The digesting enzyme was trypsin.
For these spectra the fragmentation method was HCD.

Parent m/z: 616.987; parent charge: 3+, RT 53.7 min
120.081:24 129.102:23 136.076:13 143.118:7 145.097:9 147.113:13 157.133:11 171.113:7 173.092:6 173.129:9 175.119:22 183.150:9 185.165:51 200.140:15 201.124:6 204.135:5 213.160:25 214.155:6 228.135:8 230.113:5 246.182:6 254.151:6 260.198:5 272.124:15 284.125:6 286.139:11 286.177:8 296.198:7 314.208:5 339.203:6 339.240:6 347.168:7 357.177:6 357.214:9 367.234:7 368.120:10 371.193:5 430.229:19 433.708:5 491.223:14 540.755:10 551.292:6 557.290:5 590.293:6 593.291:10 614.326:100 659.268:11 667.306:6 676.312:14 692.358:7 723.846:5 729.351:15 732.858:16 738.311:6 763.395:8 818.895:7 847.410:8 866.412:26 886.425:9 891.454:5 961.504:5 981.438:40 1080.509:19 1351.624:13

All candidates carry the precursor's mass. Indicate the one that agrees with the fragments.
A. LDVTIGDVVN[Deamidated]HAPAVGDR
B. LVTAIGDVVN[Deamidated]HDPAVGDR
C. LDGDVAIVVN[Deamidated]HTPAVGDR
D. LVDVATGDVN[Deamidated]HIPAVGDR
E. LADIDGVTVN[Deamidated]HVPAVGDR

Candidate B: LVTAIGDVVN[Deamidated]HDPAVGDR. b and y ions matched: 3 for A, 17 for B, 4 for C, 5 for D and 3 for E.

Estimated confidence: confident
Assignments: 614.326 -> y6, 185.165 -> a2, 981.438 -> y9, 866.412 -> y8, 213.160 -> b2, 175.119 -> y1, 1080.509 -> y10, 732.858 -> y14 2+, 729.351 -> y7, 272.124 -> internal-GDV, 676.312 -> y13 2+, 491.223 -> y9 2+, 1351.624 -> y13, 286.139 -> internal-IGD, 540.755 -> y10 2+, 368.120 -> internal-N[Deamidated]HD, 145.097 -> internal-TA-CO, 173.129 -> internal-VT-CO, 228.135 -> internal-AVG, 286.177 -> internal-TAI, 818.895 -> y16 2+, 347.168 -> y3, 296.198 -> b3-H2O, 171.113 -> internal-IG, 143.118 -> internal-IG-CO, 367.234 -> b4-H2O, 357.177 -> internal-AIGD, 201.124 -> internal-VT, 173.092 -> internal-TA, 590.293 -> y11 2+, 667.306 -> y13-H2O 2+, 284.125 -> internal-DPA, 314.208 -> b3, 433.708 -> y8 2+, 371.193 -> internal-GDVV, 723.846 -> y14-H2O 2+